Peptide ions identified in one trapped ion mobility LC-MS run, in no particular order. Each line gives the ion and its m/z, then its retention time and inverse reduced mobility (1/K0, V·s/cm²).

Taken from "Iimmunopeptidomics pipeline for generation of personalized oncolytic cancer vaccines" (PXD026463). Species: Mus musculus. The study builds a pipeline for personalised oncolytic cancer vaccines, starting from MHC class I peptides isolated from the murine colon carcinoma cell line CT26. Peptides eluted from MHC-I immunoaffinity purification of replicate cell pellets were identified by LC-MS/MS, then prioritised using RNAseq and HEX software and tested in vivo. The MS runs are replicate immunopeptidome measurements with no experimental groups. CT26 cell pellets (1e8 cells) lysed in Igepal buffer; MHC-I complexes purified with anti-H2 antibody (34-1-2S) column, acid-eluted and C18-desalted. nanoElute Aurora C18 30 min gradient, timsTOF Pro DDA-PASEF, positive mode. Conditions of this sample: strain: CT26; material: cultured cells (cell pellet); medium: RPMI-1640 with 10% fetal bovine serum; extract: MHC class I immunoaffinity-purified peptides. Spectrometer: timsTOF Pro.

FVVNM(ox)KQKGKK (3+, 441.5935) RT 1.6 min; 1/K0 = 0.747
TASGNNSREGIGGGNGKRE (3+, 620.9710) RT 3.0 min; 1/K0 = 0.921
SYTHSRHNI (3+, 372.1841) RT 3.1 min; 1/K0 = 0.720
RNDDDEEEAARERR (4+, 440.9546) RT 3.4 min; 1/K0 = 0.749
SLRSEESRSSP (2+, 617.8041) RT 9.4 min; 1/K0 = 0.931
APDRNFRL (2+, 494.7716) RT 10.3 min; 1/K0 = 0.845
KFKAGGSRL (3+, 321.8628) RT 4.0 min; 1/K0 = 0.707
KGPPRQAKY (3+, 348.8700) RT 2.6 min; 1/K0 = 0.718
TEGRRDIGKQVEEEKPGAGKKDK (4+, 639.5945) RT 9.3 min; 1/K0 = 0.859
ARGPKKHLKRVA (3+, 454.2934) RT 0.6 min; 1/K0 = 0.766
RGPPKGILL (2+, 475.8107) RT 10.8 min; 1/K0 = 0.835
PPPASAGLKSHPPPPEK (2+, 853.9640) RT 10.3 min; 1/K0 = 1.179
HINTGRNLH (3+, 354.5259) RT 3.4 min; 1/K0 = 0.761
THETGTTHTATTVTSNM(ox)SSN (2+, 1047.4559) RT 9.4 min; 1/K0 = 1.205
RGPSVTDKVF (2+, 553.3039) RT 10.6 min; 1/K0 = 0.887
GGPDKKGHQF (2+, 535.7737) RT 0.2 min; 1/K0 = 0.868
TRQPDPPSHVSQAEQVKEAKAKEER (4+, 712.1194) RT 9.6 min; 1/K0 = 1.008
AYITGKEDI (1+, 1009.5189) RT 10.7 min; 1/K0 = 1.180
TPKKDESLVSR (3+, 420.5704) RT 8.8 min; 1/K0 = 0.778
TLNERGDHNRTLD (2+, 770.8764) RT 9.4 min; 1/K0 = 1.038
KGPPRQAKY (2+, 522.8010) RT 2.4 min; 1/K0 = 0.863
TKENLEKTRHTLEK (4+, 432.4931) RT 3.8 min; 1/K0 = 0.782
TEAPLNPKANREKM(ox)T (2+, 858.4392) RT 9.4 min; 1/K0 = 1.099
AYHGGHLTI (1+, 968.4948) RT 10.2 min; 1/K0 = 1.168
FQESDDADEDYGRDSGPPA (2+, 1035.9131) RT 10.6 min; 1/K0 = 1.178
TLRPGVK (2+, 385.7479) RT 4.4 min; 1/K0 = 0.786
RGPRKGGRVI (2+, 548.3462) RT 2.6 min; 1/K0 = 0.892